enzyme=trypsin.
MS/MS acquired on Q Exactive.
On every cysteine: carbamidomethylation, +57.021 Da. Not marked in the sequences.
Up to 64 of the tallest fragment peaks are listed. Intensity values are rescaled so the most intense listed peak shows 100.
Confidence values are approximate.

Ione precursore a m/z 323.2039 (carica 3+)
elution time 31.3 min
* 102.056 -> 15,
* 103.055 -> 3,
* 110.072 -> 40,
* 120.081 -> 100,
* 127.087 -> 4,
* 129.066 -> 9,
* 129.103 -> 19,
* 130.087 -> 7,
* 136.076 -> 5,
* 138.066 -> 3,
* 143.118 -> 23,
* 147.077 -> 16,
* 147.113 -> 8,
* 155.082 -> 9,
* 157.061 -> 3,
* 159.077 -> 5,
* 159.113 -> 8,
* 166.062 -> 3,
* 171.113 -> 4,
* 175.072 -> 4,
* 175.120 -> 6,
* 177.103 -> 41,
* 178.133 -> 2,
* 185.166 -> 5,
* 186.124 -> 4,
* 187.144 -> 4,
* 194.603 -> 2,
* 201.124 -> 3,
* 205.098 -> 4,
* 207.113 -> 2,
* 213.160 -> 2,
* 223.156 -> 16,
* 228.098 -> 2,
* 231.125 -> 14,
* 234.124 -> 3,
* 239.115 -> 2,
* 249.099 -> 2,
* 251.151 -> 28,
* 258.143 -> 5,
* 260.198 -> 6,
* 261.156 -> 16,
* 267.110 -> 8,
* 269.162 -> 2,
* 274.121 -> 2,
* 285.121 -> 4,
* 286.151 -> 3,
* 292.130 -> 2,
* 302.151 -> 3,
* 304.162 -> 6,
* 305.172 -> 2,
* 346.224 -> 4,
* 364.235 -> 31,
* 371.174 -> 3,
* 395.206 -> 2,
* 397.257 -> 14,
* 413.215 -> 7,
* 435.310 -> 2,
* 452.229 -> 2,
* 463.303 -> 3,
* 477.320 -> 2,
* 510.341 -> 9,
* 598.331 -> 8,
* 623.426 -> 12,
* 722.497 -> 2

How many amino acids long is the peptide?
It has 9 residues.

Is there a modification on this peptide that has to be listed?
The answer is no.

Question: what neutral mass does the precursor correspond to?
A neutral mass of 966.590 Da follows from (m/z − 1.00728) × 3.

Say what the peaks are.
147.113 is y1, 260.198 is y2, 397.257 is y3, 510.341 is y4, 623.426 is y5, 722.497 is y6, 175.072 is b2, 129.103 is y1-H2O, 130.087 is y1-NH3, 157.061 is b2-H2O, 228.098 is b3-H2O, 147.077 is a2, 364.235 is int LLH, 463.303 is int VLLH, 477.320 is int LLHI, 110.072 is imm. H

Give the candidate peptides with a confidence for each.
SSAVLLHIK [0.99]

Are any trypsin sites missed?
None present.

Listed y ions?
y1, y2, y3, y4, y5 and y6.

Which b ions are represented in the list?
b2.

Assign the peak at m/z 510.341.
The peak at m/z 510.341 is assigned to y4, which represents the last 4 residues (LHIK), charge 1+.